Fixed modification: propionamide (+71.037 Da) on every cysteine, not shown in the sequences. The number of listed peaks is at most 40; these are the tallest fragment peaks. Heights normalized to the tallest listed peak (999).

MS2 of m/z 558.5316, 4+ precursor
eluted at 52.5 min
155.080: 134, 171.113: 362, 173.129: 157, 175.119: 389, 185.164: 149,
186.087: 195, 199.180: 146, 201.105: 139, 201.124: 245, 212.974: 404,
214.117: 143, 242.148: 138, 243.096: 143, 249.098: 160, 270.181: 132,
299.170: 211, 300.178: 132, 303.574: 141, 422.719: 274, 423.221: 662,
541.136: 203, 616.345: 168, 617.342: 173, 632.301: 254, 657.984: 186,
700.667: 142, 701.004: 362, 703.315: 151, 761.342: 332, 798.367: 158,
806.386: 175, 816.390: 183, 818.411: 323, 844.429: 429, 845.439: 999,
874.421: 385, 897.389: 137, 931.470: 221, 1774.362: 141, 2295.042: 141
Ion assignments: 175.119 y1 +R | 632.301 y6 | 761.342 y7 +E | 874.421 y8 +L | 806.386 y14^2 | 931.470 y16^2 +HI | 242.148 b2 +LQ
Possible sequences:
1. LQQHIQELETHLEAEEGAR 0.90
Monoisotopic mass: 2230.0978 Da
Precursor error: -0.2 ppm
Protein match: Myosin heavy chain 14 (MYH14, A0AAA9S4Q7)
Position in protein: 1060-1078
Protein's organism: Bos taurus

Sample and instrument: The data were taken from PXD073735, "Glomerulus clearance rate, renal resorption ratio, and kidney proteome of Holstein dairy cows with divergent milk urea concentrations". The sample derives from Bos taurus. Sample conditions: strain: German Holstein; material: kidney cortex and medulla; medium: total mixed ration, 15% crude protein. The protease used was trypsin. The peptides were measured on Q Exactive HF.